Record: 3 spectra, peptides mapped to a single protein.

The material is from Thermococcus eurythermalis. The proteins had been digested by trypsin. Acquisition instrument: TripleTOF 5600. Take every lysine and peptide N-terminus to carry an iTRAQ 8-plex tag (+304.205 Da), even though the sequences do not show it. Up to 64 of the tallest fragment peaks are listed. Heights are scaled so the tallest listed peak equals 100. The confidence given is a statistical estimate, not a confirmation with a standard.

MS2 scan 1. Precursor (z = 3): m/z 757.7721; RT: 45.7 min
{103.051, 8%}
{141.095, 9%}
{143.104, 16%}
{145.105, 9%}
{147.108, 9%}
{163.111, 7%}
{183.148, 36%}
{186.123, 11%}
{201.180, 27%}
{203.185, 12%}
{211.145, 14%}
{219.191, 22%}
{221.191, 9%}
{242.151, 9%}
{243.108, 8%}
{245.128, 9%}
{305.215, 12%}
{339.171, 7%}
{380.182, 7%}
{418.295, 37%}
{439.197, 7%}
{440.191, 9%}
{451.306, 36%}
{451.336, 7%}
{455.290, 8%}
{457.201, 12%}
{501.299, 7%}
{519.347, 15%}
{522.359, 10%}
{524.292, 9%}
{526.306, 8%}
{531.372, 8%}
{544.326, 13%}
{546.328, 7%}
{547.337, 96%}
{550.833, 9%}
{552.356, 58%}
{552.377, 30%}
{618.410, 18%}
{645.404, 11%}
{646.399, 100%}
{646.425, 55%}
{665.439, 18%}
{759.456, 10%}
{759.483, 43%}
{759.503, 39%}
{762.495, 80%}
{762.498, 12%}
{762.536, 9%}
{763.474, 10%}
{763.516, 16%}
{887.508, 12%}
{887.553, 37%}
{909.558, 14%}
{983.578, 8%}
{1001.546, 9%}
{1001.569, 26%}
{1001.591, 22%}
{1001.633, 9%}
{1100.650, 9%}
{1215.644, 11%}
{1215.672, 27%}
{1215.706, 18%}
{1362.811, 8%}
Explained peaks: b3 646.399 | b2 547.337 | y2 552.356 | b4 759.483 | b1 418.295 | b5 887.553 | y1 451.306 | b8 1215.672 | b6 1001.591 | y3 665.439 | a3 618.410 | a2 519.347 | y5 909.558 | internal-QNVD 457.201 | y4 762.498 | b7 1100.650 | internal-FP 245.128 | internal-QN 243.108 | b6-18 983.578 | y5^2 455.290
Assignment: LEVIQNVDFFPITK - near certain

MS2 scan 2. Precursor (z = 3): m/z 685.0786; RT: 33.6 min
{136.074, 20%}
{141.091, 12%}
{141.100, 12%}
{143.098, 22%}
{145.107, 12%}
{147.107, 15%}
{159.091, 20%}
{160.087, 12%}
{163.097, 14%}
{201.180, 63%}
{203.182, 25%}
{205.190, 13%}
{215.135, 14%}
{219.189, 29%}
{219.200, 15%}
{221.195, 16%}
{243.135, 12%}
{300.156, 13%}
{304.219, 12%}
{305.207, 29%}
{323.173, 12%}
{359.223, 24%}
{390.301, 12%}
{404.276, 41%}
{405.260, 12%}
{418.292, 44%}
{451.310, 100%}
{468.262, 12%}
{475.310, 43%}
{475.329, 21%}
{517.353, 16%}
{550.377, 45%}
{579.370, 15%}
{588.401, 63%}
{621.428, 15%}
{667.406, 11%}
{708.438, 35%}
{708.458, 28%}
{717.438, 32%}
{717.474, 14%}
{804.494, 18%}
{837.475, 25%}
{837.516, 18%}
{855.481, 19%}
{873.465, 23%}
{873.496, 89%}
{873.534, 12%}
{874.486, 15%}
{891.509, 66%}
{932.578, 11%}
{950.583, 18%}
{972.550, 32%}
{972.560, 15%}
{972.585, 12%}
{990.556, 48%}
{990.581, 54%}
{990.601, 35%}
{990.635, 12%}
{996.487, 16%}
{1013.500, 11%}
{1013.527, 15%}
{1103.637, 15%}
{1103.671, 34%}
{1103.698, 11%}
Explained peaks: y1 451.310 | b6-18 873.496 | b6 891.509 | b3 588.401 | b7 990.581 | y2 550.377 | b1 418.292 | b2 475.310 | b8 1103.671 | b4 717.438 | y4 708.458 | y6 950.583 | b7-18 972.560 | internal-GIE 300.156 | internal-IE 243.135 | a1 390.301 | y6-18 932.578
Assignment: LGIESSVIIEGTVK - near certain

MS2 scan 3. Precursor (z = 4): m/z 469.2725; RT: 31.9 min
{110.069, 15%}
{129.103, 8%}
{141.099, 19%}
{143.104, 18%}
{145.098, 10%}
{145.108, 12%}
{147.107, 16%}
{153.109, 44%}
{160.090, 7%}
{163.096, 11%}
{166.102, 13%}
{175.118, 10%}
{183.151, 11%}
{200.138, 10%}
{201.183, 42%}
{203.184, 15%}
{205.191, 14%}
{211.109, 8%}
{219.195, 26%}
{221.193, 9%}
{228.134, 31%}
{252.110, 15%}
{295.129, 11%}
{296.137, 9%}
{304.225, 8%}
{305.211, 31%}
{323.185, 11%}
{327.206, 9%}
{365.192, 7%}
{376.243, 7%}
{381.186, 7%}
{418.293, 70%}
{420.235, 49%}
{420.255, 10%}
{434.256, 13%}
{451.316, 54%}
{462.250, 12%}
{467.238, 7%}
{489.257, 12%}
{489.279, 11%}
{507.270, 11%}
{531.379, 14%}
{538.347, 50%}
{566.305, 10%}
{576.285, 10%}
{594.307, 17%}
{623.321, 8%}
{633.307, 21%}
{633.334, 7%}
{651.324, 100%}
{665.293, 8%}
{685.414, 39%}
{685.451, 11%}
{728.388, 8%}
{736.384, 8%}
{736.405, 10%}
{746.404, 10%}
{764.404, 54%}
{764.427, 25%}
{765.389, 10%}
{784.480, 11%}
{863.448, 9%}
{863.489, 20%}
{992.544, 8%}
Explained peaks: b4 651.324 | y1 451.316 | b5 764.404 | y2 538.347 | b1 420.235 | y3 685.414 | intact tag 305.211 | b4-18 633.307 | b6 863.489 | b3 594.307 | b2-18 489.257 | b2 507.270 | y4 784.480 | a3 566.305 | b3-18 576.285 | b5-18 746.404
Assignment: DSSGIVQVVFSK - near certain

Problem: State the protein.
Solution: Asparagine--tRNA ligase (asnS, A0A097QV17).

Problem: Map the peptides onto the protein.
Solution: DSSGIVQVVFSK (41-52), LGIESSVIIEGTVK (65-78), LEVIQNVDFFPITK (94-107).

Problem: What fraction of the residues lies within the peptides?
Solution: 40/430 residues (9%).